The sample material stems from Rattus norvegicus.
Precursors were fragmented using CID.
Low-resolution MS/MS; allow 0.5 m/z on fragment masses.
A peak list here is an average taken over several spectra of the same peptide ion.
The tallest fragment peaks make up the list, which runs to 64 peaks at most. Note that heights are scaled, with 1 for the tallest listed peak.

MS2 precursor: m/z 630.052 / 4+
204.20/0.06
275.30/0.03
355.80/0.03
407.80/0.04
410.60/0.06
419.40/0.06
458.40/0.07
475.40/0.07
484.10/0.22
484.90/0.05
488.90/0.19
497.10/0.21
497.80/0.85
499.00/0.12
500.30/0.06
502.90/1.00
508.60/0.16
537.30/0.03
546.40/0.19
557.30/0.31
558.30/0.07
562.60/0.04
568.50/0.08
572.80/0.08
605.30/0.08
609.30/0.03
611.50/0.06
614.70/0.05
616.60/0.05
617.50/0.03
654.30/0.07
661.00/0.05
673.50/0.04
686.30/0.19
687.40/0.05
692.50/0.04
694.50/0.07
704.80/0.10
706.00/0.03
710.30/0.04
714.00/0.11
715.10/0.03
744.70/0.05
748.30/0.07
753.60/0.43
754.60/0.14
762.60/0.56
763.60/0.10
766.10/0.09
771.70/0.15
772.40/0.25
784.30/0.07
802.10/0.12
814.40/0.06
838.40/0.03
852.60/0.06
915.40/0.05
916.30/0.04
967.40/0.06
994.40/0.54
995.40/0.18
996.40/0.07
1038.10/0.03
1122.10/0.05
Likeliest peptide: TEGHEETPLPPAQSQTQEGGPAAGK (0.99)
Chemical formula: C105H165N31O41 | Monoisotopic mass: 2516.1779 Da | Bond coverage: 11 of 24 | Protein match: Microtubule-associated protein 6 (Map6, Q63560) | Organism: Rattus norvegicus | Order taken from the database: T1-T7, P8-L9, P11-Q13, S14-Q15, G20-A22, G24-K25
Fragment annotation: {"204.20": "y2", "275.30": "y3", "488.90": "b9-H2O++", "497.80": "b9++", "500.30": "y6", "546.40": "b10++", "557.30": "y7", "558.30": "y7 13C", "686.30": "y8", "687.40": "y8 13C", "694.50": "b13++", "704.80": "y15-H2O++", "714.00": "y15++", "753.60": "y16-H2O++", "762.60": "y16++", "784.30": "b7", "802.10": "b15++", "814.40": "y9", "852.60": "b16++", "915.40": "y10", "994.40": "b9", "995.40": "b9 13C", "1122.10": "b22++"}